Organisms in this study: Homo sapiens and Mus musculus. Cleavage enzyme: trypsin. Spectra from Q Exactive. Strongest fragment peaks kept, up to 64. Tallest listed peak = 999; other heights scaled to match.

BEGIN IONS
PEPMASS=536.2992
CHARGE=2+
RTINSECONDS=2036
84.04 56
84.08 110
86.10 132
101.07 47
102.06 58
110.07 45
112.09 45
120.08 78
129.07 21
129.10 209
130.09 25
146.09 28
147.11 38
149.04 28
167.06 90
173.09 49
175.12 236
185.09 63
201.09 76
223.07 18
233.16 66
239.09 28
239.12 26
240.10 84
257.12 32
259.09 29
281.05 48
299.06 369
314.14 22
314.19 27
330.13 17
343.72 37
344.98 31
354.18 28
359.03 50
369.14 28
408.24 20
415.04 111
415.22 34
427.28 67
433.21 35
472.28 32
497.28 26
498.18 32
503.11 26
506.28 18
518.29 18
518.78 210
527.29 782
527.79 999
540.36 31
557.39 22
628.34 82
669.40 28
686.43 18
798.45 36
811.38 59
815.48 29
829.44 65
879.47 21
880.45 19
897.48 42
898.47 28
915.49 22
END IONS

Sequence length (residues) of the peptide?
Length: 8 residues.

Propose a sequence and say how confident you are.
QQEEILRR 0.99

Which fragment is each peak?
  84.04 imm E-H2O
  86.10 imm L/I
  101.07 a1
  102.06 imm E
  112.09 imm R-NH3
  175.12 y1
  239.12 b2-H2O
  240.10 b2-NH3
  257.12 b2
  259.09 internal EE
  314.19 y2-NH3
  343.72 y5++
  369.14 b3-NH3
  408.24 y6++
  427.28 y3-NH3
  472.28 y7++
  498.18 b4-NH3
  527.29 parent-H2O++
  527.79 parent-NH3++
  540.36 y4-NH3
  557.39 y4
  669.40 y5-NH3
  686.43 y5
  798.45 y6-NH3
  815.48 y6
  879.47 b7-H2O
  880.45 b7-NH3
  897.48 b7

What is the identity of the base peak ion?
mz=527.79; ion=parent-NH3++; description=the whole peptide after loss of ammonia

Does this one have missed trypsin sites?
1 in total, after R7.

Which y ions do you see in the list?
y1, y4, y5, y6 and y7.